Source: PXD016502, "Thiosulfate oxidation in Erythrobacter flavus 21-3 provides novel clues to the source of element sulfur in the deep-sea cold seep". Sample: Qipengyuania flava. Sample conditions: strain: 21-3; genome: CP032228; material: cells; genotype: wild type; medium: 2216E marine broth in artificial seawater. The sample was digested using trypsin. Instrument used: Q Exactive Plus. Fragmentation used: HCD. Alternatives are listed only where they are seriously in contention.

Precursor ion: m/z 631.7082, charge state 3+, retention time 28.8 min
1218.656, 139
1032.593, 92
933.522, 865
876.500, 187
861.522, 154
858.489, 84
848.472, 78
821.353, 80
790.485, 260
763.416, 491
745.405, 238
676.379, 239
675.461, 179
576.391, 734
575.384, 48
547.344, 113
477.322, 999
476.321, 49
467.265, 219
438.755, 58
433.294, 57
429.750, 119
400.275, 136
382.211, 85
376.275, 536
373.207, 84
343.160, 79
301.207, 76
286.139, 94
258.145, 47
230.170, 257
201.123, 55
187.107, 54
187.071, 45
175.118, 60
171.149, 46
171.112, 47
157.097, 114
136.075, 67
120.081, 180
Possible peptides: {"(tmt)-AVFESLGVADVVTK(tmt)": "confident, 99%"}
Modified residues: a TMT 6/10/11-plex tag on the N-terminus and a TMT 6/10/11-plex tag on K14 | Calculated mass: 1892.1025 Da | Error: +0.2 ppm | Matched intensity: 85% | Backbone bonds with an ion: 13 of 13 | Organism: Qipengyuania flava | Precursor neutral mass: 1892.103 Da
Peak annotations: y2+ = 477.322, b7+ = 933.522, y3+ = 576.391, y1+ = 376.275, b5+ = 763.416, y5+ = 790.485, whole tag = 230.170, b4+ = 676.379, b5-H2O+ = 745.405, b6+ = 876.500, imm(F) = 120.081, y4+ = 675.461, y6+ = 861.522, b10+ = 1218.656, b2+ = 400.275, int(GV) = 157.097, b3+ = 547.344, int(VAD) = 286.139, b8+ = 1032.593, b6-H2O+ = 858.489, int(GVAD) = 343.160, b1+ = 301.207, int(SL) = 201.123, int(SLG) = 258.145, int(LG) = 171.112, int(AD) = 187.071